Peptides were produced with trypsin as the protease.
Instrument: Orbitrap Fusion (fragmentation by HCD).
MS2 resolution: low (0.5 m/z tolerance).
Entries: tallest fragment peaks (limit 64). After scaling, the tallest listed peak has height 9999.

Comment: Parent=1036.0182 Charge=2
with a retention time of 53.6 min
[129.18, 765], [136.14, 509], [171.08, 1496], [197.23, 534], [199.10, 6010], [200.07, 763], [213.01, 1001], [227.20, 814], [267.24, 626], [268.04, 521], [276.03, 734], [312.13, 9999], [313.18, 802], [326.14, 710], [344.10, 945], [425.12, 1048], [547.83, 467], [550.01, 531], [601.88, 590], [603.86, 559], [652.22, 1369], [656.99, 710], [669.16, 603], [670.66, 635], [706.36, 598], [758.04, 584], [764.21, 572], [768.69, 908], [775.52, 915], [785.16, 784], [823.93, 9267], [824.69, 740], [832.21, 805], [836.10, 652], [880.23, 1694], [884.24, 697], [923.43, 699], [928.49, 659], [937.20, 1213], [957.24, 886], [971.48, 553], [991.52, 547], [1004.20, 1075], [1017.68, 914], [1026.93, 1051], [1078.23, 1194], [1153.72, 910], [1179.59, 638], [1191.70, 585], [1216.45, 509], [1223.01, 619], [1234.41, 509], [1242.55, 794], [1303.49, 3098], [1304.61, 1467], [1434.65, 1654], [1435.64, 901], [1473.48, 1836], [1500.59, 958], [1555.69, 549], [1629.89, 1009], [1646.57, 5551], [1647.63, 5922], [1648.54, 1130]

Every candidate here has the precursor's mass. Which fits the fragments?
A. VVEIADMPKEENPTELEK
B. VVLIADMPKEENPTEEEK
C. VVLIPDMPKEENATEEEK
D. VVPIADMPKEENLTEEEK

VVLIPDMPKEENATEEEK, labeled C.

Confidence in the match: confident
Peak labels: y1-H2O 129.18; a2 171.08; b2 199.10; y2 276.03; b3 312.13; b4 425.12; y10^2 603.86; y11^2 652.22; y6 706.36; y13^2 775.52; y14^2 823.93; y15^2 880.23; y16^2 937.20; precursor-H2O^2 1026.93; y9 1078.23; b11-NH3 1234.41; y11 1303.49; y11 isotope 1304.61; y12 1434.65; y12 isotope 1435.64; y14 1646.57; y14 isotope 1647.63